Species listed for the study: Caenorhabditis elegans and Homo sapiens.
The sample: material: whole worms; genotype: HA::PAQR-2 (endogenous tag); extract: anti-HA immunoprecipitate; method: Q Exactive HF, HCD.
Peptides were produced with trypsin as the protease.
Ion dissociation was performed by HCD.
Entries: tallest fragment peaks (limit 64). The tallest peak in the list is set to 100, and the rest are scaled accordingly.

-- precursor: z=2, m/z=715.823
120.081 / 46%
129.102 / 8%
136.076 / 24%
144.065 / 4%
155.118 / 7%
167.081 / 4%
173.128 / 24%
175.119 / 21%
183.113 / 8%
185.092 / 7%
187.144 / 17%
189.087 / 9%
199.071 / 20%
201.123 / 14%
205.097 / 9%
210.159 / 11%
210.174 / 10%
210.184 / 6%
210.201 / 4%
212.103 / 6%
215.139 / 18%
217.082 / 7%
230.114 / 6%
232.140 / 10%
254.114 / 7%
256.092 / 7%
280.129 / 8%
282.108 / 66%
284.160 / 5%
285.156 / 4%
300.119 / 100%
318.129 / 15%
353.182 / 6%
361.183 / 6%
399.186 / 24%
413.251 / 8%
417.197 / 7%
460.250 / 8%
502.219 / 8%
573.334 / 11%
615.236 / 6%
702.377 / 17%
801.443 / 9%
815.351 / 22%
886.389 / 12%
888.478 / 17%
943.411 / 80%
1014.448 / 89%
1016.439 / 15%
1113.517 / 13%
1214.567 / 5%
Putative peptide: DTTVAGAVTQC(+45.99)YR
Reliability: very strong
Alternative assignments: none
Modifications: methylthio (MMTS) blocking on C11
Molecular formula: C58H95N17O21S2
Intensity explained: 58%
Bonds covered: 8 of 12
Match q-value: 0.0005
Protein match: Large ribosomal subunit protein eL20 (rpl-18A, O44480)
Measured neutral mass: 1429.631 Da
Peak annotations:
120.081 / 46% none
129.102 / 8% none
136.076 / 24% Imm-Y
144.065 / 4% none
155.118 / 7% none
167.081 / 4% none
173.128 / 24% TV-CO internal
175.119 / 21% y1
183.113 / 8% TV-H2O internal
185.092 / 7% none
187.144 / 17% none
189.087 / 9% a2
199.071 / 20% b2-H2O
201.123 / 14% TV internal
205.097 / 9% none
210.159 / 11% none
210.174 / 10% none
210.184 / 6% none
210.201 / 4% none
212.103 / 6% TQ-H2O internal
215.139 / 18% none
217.082 / 7% b2
230.114 / 6% TQ internal
232.140 / 10% none
254.114 / 7% none
256.092 / 7% none
280.129 / 8% none
282.108 / 66% none
284.160 / 5% none
285.156 / 4% none
300.119 / 100% b3-H2O
318.129 / 15% b3
353.182 / 6% none
361.183 / 6% none
399.186 / 24% b4-H2O
413.251 / 8% none
417.197 / 7% b4
460.250 / 8% none
502.219 / 8% none
573.334 / 11% none
615.236 / 6% y4
702.377 / 17% none
801.443 / 9% none
815.351 / 22% y6
886.389 / 12% y7
888.478 / 17% none
943.411 / 80% y8
1014.448 / 89% y9
1016.439 / 15% none
1113.517 / 13% y10
1214.567 / 5% y11